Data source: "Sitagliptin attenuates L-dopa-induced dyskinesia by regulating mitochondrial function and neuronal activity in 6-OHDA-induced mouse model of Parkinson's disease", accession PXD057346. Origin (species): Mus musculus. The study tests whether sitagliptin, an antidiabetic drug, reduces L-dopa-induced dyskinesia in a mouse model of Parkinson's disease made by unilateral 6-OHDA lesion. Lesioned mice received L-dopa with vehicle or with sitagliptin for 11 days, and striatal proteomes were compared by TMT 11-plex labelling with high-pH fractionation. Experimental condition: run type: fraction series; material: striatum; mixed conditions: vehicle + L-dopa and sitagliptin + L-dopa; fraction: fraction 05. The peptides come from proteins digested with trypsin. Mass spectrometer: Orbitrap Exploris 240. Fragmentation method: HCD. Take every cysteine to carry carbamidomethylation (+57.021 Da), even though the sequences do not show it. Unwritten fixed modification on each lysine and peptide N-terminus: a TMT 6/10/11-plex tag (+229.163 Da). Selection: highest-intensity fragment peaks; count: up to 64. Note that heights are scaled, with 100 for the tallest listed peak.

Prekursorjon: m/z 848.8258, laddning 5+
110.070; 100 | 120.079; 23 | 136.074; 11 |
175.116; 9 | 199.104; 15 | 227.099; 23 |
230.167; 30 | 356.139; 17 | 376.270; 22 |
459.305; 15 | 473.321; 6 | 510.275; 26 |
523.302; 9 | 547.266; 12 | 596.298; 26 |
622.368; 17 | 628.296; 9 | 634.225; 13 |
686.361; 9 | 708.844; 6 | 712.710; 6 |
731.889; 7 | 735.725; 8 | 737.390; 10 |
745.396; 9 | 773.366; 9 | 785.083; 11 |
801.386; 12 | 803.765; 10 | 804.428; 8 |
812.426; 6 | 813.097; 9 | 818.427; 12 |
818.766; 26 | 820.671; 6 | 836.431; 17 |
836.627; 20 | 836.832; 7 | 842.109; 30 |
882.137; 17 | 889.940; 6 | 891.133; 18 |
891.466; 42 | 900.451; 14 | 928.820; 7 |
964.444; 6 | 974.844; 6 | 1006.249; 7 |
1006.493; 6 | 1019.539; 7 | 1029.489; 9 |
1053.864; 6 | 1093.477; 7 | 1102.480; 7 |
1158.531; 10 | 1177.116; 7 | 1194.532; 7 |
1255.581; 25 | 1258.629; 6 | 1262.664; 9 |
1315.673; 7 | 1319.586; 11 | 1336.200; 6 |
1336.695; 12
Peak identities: {"110.070": "imm(H)", "120.079": "imm(F)", "136.074": "imm(Y)", "230.167": "intact tag", "356.139": "internal PEE", "376.270": "y1", "459.305": "y2-CH4SO", "510.275": "b5 2+", "523.302": "y2", "547.266": "b3", "596.298": "b7 2+", "622.368": "y3-CH4SO", "634.225": "internal PEEYD", "686.361": "y3", "735.725": "b14 3+", "737.390": "y4-CH4SO", "801.386": "y4", "818.427": "b16 3+", "818.766": "b16 3+ M+1", "842.109": "b17 3+", "891.133": "b18 3+", "891.466": "b18 3+ M+1", "900.451": "y5-CH4SO", "928.820": "b19 3+", "964.444": "y5", "1019.539": "b5", "1029.489": "y6-CH4SO", "1158.531": "y7-CH4SO", "1255.581": "y8-CH4SO", "1262.664": "b17 2+", "1319.586": "y8", "1336.200": "b18 2+", "1336.695": "b18 2+ M+1"}
Assignment: MADKDGDLIATKEEFTAFLHPEEYDYM(+15.99)K (probable)
Formula: C180[13C]16H299N37[15N]4O58S2; Calculated mass: 4239.1567 Da; Precursor mass error: -15.1 ppm; Backbone bonds with an ion: 14 of 27; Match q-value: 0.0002; Protein: Calumenin (Calu, O35887); Observed mass: 4239.093 Da